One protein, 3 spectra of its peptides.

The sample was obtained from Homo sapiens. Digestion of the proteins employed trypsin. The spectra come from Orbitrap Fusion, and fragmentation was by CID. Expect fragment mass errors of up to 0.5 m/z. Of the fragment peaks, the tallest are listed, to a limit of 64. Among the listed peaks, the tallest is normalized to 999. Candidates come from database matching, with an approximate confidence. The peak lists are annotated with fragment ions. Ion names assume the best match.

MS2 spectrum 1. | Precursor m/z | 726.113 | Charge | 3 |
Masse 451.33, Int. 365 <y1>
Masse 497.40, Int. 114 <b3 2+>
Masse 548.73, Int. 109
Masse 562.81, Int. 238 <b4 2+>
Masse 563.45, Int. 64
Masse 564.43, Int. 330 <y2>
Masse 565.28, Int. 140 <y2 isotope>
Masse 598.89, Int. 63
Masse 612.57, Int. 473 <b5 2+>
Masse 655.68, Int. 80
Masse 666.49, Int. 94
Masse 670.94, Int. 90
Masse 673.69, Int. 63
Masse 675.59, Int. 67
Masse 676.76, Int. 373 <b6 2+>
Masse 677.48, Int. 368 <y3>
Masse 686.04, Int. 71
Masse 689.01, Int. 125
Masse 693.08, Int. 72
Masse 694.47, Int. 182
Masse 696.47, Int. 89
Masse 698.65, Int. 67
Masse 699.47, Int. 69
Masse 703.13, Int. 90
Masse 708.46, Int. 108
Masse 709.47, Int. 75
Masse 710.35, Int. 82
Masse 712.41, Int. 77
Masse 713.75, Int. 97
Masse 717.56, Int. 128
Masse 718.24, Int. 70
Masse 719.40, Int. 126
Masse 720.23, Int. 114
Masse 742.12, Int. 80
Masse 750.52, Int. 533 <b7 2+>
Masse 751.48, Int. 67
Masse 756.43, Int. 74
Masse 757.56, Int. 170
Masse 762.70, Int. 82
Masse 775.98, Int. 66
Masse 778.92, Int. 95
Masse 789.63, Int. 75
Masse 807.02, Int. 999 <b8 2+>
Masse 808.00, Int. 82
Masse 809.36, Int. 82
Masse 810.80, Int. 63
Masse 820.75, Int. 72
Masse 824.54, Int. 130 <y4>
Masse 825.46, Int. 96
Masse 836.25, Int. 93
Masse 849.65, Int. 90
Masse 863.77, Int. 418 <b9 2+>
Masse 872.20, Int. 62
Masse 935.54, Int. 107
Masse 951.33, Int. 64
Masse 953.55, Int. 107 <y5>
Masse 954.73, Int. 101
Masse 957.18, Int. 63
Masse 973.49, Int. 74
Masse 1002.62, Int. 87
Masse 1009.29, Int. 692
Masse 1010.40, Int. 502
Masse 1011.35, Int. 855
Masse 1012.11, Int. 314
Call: [TMTpro]-K[TMTpro]QQMVEFLIK[TMTpro]
Match confidence: 99%
Alternatives: -

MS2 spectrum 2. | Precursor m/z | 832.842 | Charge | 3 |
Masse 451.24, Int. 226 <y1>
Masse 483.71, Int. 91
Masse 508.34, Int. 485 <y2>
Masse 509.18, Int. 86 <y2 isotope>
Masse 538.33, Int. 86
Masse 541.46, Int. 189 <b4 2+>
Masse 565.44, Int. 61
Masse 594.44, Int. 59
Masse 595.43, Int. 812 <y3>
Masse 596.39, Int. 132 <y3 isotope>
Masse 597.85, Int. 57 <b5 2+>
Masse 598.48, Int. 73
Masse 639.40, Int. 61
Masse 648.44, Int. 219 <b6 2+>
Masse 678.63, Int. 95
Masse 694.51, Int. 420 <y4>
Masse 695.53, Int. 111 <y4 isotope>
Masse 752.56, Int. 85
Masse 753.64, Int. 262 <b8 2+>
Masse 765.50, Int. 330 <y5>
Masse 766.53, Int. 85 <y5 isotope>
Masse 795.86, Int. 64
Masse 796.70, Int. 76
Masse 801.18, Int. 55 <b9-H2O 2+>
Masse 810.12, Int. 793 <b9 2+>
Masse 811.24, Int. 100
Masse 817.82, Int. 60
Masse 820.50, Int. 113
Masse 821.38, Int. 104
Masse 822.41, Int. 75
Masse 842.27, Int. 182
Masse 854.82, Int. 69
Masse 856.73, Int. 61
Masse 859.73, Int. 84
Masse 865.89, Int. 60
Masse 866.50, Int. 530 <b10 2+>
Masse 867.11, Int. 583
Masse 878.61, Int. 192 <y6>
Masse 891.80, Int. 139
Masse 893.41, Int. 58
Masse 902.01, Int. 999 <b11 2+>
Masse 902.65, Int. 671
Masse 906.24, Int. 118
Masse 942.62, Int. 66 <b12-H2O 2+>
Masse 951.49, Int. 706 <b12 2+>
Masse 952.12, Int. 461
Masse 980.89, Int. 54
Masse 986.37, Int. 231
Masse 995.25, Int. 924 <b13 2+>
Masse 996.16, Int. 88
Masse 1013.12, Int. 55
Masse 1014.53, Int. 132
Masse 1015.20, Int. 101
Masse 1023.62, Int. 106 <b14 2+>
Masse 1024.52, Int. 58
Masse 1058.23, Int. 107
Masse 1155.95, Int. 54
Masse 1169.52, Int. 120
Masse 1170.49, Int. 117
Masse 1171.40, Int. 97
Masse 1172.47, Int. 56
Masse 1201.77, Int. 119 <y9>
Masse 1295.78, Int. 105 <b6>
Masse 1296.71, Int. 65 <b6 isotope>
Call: [TMTpro]-NK[TMTpro]DDLTPLLLAVSGK[TMTpro]
Match confidence: 99%
Alternatives: -

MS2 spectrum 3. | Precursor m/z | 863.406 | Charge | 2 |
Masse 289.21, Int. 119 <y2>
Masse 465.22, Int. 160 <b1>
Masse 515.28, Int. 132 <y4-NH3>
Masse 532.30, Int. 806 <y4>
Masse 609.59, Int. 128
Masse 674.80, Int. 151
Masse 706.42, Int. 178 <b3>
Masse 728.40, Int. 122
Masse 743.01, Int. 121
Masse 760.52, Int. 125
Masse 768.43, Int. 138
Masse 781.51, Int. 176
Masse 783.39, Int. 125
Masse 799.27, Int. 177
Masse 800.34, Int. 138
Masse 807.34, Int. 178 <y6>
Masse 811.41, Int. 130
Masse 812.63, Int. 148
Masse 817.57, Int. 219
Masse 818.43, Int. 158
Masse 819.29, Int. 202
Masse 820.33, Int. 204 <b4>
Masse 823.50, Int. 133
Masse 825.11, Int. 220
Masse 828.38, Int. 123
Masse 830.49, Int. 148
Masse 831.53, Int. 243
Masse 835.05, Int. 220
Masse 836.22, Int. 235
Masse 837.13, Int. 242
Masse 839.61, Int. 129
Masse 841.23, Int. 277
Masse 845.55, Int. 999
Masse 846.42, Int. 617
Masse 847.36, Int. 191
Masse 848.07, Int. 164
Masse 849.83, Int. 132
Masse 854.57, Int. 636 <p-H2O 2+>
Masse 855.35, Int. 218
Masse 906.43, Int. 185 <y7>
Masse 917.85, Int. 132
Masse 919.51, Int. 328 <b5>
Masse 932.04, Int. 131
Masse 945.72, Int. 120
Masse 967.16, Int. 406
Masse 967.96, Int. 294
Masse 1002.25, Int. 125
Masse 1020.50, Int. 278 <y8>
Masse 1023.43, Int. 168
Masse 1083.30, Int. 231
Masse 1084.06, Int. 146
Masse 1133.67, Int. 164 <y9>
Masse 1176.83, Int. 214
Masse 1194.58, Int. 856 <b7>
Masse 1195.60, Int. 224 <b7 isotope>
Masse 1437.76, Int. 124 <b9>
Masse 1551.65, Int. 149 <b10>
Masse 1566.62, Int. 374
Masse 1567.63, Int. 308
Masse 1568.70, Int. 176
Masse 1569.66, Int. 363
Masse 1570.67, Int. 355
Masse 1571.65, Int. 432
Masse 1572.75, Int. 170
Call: [TMTpro]-C[Carbamidomethyl]QLNVC[Carbamidomethyl]DNENR
Match confidence: 99%
Alternatives: -

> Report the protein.
Ankyrin repeat domain-containing protein 26 (ANKRD26, Q9UPS8).